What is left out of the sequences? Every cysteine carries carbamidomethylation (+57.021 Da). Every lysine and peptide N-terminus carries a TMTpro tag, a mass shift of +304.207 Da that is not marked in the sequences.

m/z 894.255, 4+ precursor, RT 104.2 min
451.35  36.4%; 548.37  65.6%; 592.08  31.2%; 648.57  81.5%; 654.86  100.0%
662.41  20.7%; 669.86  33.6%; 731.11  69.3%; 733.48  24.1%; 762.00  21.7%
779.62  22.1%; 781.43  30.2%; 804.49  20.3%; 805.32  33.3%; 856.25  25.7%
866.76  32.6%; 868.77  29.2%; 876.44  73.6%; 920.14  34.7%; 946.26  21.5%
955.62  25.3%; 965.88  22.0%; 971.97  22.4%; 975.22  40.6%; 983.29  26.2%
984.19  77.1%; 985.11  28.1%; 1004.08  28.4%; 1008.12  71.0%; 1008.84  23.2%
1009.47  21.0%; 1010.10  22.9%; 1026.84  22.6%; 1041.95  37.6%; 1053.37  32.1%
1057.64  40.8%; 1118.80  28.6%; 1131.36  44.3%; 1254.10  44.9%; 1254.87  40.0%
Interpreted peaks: 451.35 = y1; 548.37 = y2; 662.41 = y3; 669.86 = y6++; 762.00 = y8++; 920.14 = y11++; 955.62 = y12++; 984.19 = y13++; 1057.64 = y14++; 1131.36 = y15++; 733.48 = b4; 804.49 = b12++; 868.77 = b14++; 983.29 = b16++; 1026.84 = b17++; 1118.80 = b19++
Top hit: SLDIPVAVTIFFGANDSALKDENPK
Certainty: very high, 99%
Intensity explained: 37%
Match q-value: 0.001
Protein match: Isoamyl acetate-hydrolyzing esterase 1 homolog (IAH1, Q2TAA2)
Location: 75-99
Precursor neutral mass: 3572.991 Da

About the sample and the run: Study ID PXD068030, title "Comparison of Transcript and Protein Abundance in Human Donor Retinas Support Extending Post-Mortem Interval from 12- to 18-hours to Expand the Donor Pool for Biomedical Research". Origin (species): Homo sapiens. Sample details: material: retina (macular punch inferior to fovea); mixed in multiplex: post-mortem interval 12 h and 18 h, 7 donors; fraction: high pH fraction 40% acetonitrile. Protein digestion was performed with trypsin. The instrument in this experiment was Orbitrap Eclipse; ions were fragmented by CID. Fragments were measured at unit resolution, so match them within 0.5 m/z.